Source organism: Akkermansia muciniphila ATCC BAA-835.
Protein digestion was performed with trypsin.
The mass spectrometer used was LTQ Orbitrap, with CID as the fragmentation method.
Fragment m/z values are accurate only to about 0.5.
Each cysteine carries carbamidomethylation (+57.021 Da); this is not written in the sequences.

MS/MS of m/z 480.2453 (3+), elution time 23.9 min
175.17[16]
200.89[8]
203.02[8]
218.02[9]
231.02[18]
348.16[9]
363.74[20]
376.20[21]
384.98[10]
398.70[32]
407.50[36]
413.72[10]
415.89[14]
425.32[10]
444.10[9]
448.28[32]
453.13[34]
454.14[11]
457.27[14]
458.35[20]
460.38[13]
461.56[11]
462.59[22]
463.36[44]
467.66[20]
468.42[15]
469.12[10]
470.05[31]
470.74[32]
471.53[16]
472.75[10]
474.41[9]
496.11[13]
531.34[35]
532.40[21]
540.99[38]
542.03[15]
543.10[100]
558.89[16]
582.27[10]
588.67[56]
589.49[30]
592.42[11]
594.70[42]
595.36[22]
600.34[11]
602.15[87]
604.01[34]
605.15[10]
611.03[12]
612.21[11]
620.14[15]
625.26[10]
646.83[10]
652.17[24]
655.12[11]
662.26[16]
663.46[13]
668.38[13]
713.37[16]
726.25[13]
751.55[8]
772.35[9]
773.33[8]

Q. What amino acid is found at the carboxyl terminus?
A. It is lysine (K).

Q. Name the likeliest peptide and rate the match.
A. VHYVTLTEYDAK
Confidence: 99%

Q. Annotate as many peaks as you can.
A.
m/z 218.02: y2
m/z 363.74: y6^2+
m/z 407.50: b7^2+
m/z 463.36: b8-H2O^2+
m/z 470.74: y8^2+
m/z 474.41: precursor-H2O^3+
m/z 496.11: y4
m/z 582.27: b5-H2O
m/z 600.34: b5
m/z 602.15: y10^2+
m/z 625.26: y5
m/z 646.83: b11^2+
m/z 713.37: b6
m/z 726.25: y6

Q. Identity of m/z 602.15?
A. The ion observed at m/z 602.15 is y10^2+. It represents the last 10 residues (YVTLTEYDAK), charge 2+.

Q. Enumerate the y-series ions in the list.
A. y2, y4, y5, y6, y8 and y10.

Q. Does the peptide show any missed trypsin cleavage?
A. Missed cleavages: none.

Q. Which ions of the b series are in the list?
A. b5, b6, b7 and b11.